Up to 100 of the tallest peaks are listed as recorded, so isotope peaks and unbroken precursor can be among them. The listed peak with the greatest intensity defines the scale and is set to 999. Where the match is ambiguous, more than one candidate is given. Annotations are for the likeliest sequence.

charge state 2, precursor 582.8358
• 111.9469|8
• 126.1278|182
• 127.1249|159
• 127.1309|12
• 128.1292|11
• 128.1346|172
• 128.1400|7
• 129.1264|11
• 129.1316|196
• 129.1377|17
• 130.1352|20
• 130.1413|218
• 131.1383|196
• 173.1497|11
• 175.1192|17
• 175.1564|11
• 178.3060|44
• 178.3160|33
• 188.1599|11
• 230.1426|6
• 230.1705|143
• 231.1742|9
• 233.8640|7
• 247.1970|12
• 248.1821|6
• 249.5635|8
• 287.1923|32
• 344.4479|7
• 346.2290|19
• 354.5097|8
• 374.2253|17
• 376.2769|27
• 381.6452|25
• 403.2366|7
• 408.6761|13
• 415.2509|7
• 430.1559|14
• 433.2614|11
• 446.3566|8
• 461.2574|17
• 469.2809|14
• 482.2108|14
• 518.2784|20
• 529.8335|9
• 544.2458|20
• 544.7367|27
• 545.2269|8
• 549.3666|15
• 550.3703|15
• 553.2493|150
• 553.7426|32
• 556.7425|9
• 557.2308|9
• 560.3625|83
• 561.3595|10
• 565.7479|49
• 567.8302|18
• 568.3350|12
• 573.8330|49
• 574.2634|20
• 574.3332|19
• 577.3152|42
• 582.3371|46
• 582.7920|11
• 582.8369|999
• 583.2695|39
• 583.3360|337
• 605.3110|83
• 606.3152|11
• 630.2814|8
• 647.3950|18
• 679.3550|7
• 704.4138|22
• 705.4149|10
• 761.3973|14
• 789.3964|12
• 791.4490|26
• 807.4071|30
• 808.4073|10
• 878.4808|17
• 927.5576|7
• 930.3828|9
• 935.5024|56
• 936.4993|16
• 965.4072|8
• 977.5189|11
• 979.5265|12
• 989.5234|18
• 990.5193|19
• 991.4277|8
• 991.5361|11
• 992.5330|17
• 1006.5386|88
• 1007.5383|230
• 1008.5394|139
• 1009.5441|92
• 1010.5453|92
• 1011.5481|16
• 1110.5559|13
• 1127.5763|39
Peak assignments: 376.2769 = y1 +K(tmt); 560.3625 = y3 +PS; 647.3950 = y4 +S; 704.4138 = y5 +G; 791.4490 = y6 +S; 878.4808 = y7 +S; 287.1923 = b1 +(tmt)-G; 374.2253 = b2 +S; 461.2574 = b3 +S; 518.2784 = b4 +G; 605.3110 = b5 +S; 789.3964 = b7 +PS; 346.2290 = a2; 433.2614 = a3; 577.3152 = a5; 761.3973 = a7; 573.8330 = precursor-H2O^2+; 582.8369 = precursor^2+; 230.1705 = intact tag; 126.1278 = reporter; 127.1249 = reporter; 127.1309 = reporter; 128.1292 = reporter; 128.1346 = reporter; 128.1400 = reporter; 129.1264 = reporter; 129.1316 = reporter; 129.1377 = reporter; 130.1352 = reporter; 130.1413 = reporter; 131.1383 = reporter; 231.1742 = intact tag 13C; 574.3332 = precursor-H2O^2+ 13C; 583.3360 = precursor^2+ 13C; 606.3152 = b5 13C; 705.4149 = y5 13C
Ranked matches:
- (tmt)-GSSGSPSK(tmt) (99%)
Modifications: a TMT 6/10/11-plex tag on the N-terminus and a TMT 6/10/11-plex tag on K8 | Calculated mass: 1163.6552 Da | Mass error: +1.6 ppm | Bond coverage: 6 of 7 | Observed mass: 1163.657 Da | Residues the ladder does not order: P6-S7

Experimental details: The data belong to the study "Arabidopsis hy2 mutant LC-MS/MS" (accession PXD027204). The sample derives from Arabidopsis thaliana. Recorded for this sample: strain: Col-4; material: seedlings; genotype: wild type; medium: half-strength Murashige and Skoog, 1% sucrose, agar; fraction: 5. Proteolysis: trypsin. The fragmentation method was HCD, and the measurements were made on Orbitrap Fusion Lumos.